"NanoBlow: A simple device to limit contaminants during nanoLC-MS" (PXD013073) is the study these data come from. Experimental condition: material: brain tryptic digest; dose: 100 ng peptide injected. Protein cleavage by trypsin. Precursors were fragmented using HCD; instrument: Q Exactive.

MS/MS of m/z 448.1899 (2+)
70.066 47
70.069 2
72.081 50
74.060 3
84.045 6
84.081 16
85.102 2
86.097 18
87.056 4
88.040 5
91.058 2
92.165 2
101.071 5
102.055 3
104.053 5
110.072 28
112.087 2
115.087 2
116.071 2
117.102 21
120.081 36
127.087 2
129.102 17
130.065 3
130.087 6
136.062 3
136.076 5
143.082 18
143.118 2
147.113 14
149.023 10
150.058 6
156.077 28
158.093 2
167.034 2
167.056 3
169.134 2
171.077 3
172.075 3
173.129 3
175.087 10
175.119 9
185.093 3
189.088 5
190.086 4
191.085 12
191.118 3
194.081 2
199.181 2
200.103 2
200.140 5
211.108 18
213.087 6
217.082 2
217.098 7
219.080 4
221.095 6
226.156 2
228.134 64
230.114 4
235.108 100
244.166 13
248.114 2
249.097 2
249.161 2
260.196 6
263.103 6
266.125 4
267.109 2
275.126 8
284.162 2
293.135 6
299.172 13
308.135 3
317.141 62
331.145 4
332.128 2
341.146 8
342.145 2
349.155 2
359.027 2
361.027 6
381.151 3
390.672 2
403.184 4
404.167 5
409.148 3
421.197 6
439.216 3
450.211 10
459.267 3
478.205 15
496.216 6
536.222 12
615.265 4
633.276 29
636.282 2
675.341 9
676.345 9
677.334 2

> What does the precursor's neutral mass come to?
From (m/z − 1.00728) × 2 we get 894.365 Da.

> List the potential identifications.
DFPDQHH [98%]

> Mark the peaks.
235.11 a2, 317.14 y5 2+, 70.07 imm P, 120.08 imm F, 633.28 y5, 156.08 y1, 110.07 imm H, 478.21 int(PDQH), 536.22 y4, 275.13 y2-H2O, 341.15 int(PDQ), 213.09 int(PD), 293.14 y2, 263.10 b2, 421.20 y3, 84.05 imm Q-NH3, 404.17 y3-NH3, 88.04 a1, 101.07 imm Q, 403.18 y3-H2O, 266.13 int(QH), 615.27 y5-H2O, 308.14 y5-H2O 2+, 381.15 int(DQH), 185.09 int(PD-CO), 390.67 y6 2+, 342.15 b3-H2O

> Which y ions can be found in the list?
y1, y2, y3, y4, y5 and y6.

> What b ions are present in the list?
b2.

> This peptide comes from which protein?
NADH dehydrogenase [ubiquinone] 1 beta subcomplex subunit 6 (Ndufb6, Q3UIU2), residues 122 to 128.

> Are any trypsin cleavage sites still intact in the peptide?
Count: 0.